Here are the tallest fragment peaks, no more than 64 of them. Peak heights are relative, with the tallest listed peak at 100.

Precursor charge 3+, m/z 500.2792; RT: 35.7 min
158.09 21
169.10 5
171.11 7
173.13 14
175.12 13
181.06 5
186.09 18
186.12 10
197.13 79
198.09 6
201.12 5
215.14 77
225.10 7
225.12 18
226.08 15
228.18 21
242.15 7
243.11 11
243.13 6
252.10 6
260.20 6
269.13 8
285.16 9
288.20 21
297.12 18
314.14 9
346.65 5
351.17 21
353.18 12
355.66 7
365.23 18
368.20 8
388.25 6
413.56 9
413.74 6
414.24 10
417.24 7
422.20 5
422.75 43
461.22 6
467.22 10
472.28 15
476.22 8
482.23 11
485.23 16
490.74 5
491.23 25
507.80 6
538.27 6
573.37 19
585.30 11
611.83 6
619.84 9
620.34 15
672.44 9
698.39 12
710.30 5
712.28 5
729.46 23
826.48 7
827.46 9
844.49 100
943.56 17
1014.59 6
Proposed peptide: EIQNAVNGVK(+58.01)QIK (50%)
Measured neutral mass: 1497.816 Da
Interpreted peaks: [(260.20, "y_2"), (388.25, "y_3"), (844.49, "y_7"), (422.75, "y_7 2+"), (943.56, "y_8"), (472.28, "y_8 2+"), (1014.59, "y_9"), (507.80, "y_9 2+"), (243.13, "b_2"), (485.23, "b_4"), (827.46, "y_7-NH3"), (414.24, "y_7-NH3 2+"), (620.34, "y_11-NH3 2+"), (225.12, "b_2-H2O"), (353.18, "b_3-H2O"), (467.22, "b_4-H2O"), (538.27, "b_5-H2O"), (215.14, "a_2"), (285.16, "int. NAV"), (314.14, "int. QNA")]

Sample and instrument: The sample was obtained from Homo sapiens. Round-robin benchmarking of clinical proteomics workflows: six laboratories analysed the same pooled human plasma and cerebrospinal fluid samples with their own best-practice sample preparation and LC-MS setups, in two rounds before and after sharing protocols. Workflows were compared for identifications, data completeness, retention time and quantitative precision, and inter-laboratory reproducibility. The digestion used trypsin. Fragmented using HCD.